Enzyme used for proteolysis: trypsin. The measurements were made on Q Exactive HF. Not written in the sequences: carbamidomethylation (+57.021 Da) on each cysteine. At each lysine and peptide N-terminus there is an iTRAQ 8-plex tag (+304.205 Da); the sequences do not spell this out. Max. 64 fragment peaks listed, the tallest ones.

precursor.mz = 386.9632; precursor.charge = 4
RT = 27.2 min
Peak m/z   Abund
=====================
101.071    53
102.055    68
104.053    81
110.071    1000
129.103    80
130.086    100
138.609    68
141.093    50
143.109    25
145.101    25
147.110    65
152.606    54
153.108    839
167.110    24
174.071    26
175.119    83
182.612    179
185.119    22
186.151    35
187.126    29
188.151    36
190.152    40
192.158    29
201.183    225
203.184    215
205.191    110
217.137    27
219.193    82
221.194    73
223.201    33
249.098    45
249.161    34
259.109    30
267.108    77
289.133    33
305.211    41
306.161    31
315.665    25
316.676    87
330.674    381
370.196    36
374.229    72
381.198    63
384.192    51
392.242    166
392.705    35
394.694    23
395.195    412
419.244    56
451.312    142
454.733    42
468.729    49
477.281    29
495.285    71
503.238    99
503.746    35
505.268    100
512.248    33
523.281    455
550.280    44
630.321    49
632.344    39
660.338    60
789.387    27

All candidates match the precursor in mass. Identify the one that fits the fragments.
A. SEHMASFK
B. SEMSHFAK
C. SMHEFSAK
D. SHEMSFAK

SMHEFSAK (C).

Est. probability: 99%
Peak assignments: 102.055 is imm(E) | 104.053 is imm(M) | 110.071 is imm(H) | 249.098 is int(HE-H2O) | 267.108 is int(HE) | 305.211 is intact tag | 330.674 is b3++ | 392.242 is b1 | 395.195 is b4++ | 451.312 is y1 | 468.729 is b5++ | 495.285 is a2 | 503.238 is b6-H2O++ | 505.268 is b2-H2O | 512.248 is b6++ | 523.281 is b2 | 632.344 is a3 | 660.338 is b3 | 789.387 is b4